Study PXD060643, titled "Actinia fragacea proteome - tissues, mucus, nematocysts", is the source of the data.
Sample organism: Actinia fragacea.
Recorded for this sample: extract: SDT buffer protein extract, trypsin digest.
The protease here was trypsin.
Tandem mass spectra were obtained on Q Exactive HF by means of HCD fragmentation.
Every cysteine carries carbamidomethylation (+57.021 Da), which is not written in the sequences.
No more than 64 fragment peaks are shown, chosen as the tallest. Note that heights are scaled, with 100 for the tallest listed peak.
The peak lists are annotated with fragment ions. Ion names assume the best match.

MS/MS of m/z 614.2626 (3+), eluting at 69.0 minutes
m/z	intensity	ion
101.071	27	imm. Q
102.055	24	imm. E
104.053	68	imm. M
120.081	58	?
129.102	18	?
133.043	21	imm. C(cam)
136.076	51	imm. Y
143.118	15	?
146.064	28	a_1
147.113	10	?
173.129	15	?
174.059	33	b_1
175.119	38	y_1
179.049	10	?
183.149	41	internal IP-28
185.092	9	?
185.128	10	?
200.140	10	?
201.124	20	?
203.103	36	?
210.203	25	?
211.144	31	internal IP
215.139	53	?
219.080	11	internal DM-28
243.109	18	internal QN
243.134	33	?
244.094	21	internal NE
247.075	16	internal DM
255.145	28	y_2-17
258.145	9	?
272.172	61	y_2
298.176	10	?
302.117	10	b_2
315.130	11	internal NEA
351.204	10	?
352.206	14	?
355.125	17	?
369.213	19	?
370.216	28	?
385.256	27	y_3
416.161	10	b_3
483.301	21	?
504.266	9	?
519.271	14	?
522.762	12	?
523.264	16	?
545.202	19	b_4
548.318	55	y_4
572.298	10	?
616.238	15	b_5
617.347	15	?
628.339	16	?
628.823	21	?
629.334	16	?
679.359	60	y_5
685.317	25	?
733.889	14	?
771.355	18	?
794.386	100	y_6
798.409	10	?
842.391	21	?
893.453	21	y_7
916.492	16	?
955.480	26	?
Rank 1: (ac)-MQNEAGDCVDMYIPR
Reliability: confident
Molecular formula: C75H117N21O27S3
Theoretical neutral mass: 1839.7590 Da
Mass error: +3.8 ppm
Bonds covered: 12 of 14
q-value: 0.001
Protein: 40S ribosomal protein S21 (LOC116293629, A0A6P8HPF4)
Residues the ladder does not order: G6-C8